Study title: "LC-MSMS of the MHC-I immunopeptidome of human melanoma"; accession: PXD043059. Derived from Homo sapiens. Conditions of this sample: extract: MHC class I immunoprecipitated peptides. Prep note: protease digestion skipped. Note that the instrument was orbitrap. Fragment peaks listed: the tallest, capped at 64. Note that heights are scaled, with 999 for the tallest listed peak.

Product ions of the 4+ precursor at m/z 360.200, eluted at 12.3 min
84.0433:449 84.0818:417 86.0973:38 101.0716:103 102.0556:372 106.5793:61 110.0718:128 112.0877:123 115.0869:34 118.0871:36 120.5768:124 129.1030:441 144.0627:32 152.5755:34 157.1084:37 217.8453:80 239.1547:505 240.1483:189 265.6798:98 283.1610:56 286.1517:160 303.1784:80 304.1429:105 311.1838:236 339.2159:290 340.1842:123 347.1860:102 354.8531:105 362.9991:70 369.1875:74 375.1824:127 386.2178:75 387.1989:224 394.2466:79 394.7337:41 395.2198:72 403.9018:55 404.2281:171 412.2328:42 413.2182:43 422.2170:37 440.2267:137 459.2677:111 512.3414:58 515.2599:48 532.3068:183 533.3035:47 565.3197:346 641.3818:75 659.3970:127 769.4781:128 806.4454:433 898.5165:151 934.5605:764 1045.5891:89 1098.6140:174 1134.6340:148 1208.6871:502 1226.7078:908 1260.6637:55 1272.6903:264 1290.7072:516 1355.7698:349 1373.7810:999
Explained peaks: 339.2159 is y_5(2+), 934.5605 is y_7 +KE, 532.3068 is y_8(2+) +E, 1134.6340 is y_9 +A, 304.1429 is b_2 +RM[Oxidation], 152.5755 is b_2(2+), 375.1824 is b_3 +A, 1272.6903 is b_10, 394.7337 is y_6-H2O(2+), 395.2198 is y_6-NH3(2+), 459.2677 is y_7-NH3(2+), 1045.5891 is y_8-H2O, 144.0627 is b_2-NH3(2+), 311.1838 is b_3-CH4SO, 440.2267 is b_4-CH4SO, 347.1860 is a_3, 84.0433 is immonium E-H2O, 84.0818 is immonium K-NH3, 102.0556 is immonium E, 112.0877 is immonium R-NH3
Likeliest peptide: RM[Oxidation]AEKEARRKF - confident
Mods: oxidation on M2; Intensity explained: 33%; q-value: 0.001; From protein: Serine/threonine-protein kinase SIK3 (SIK3, Q9Y2K2); Neutral mass: 1436.771 Da